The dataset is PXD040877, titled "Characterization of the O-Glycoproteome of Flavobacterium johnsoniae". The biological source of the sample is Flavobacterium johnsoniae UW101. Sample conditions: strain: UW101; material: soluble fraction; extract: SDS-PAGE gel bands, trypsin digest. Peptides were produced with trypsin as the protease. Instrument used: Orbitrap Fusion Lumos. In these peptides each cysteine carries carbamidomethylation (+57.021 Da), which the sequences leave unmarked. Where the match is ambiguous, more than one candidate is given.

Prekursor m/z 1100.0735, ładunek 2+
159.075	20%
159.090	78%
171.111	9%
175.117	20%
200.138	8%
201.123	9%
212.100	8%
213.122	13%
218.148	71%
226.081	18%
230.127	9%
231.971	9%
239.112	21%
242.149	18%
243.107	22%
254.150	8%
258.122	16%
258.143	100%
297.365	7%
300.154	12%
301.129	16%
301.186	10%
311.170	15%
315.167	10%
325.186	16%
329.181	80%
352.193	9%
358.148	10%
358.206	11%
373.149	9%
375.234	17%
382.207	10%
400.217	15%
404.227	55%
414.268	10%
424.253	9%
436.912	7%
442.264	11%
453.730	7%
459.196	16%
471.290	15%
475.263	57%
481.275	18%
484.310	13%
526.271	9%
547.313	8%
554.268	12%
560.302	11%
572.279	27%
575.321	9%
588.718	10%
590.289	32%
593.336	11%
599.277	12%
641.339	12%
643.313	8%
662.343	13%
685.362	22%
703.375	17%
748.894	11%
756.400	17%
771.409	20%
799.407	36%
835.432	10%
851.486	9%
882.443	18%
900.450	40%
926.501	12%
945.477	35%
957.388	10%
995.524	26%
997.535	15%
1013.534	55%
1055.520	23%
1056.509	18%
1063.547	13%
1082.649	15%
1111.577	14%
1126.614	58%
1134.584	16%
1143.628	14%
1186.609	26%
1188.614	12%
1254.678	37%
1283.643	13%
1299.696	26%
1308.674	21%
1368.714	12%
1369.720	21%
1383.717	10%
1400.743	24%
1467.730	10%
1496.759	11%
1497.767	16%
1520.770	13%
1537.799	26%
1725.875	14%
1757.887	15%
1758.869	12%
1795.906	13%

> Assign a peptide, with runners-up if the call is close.
SAVALGYHTLLQNQIDAWAK
Estimated confidence: 99%

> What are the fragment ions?
  159.075 b2
  159.090 W immonium
  171.111 AV internal
  200.138 y2-H2O
  201.123 y2-NH3
  218.148 y2
  230.127 AW-CO internal
  239.112 HT internal
  242.149 LQ internal
  243.107 QN internal
  258.122 AW internal
  258.143 b3
  300.154 IDA internal
  301.129 YH internal
  301.186 a4
  311.170 b4-H2O
  329.181 b4
  352.193 HTL internal
  358.148 GYH internal
  373.149 DAW internal
  404.227 y3
  414.268 a5
  424.253 b5-H2O
  442.264 b5
  459.196 GYHT internal
  475.263 y4
  481.275 b6-H2O
  572.279 y5-H2O
  590.289 y5
  641.339 y11-H2O 2+
  662.343 b7
  685.362 y6-H2O
  703.375 y6
  748.894 b14 2+
  771.409 a8
  799.407 b8
  882.443 b9-H2O
  900.450 b9
  945.477 y8
  995.524 b10-H2O
  1013.534 b10
  1055.520 y9-H2O
  1056.509 y9-NH3
  1126.614 b11
  1186.609 y10
  1254.678 b12
  1299.696 y11
  1368.714 b13
  1383.717 y12-NH3
  1400.743 y12
  1496.759 b14
  1497.767 b14 iso1
  1520.770 y13-NH3
  1537.799 y13
  1757.887 y15
  1795.906 b17

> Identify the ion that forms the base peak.
m/z 258.143 is due to b3, that is, the first 3 residues (SAV), charge 1+.

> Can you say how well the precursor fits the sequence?
By calculation the m/z is 1100.0815, which means an error of -7.3 ppm.

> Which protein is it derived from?
Candidate maltose phosphorylase Glycoside hydrolase family 65 (Fjoh_1401, A5FK38), residues 284 to 303.

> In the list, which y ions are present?
y2, y3, y4, y5, y6, y8, y10, y11, y12, y13 and y15.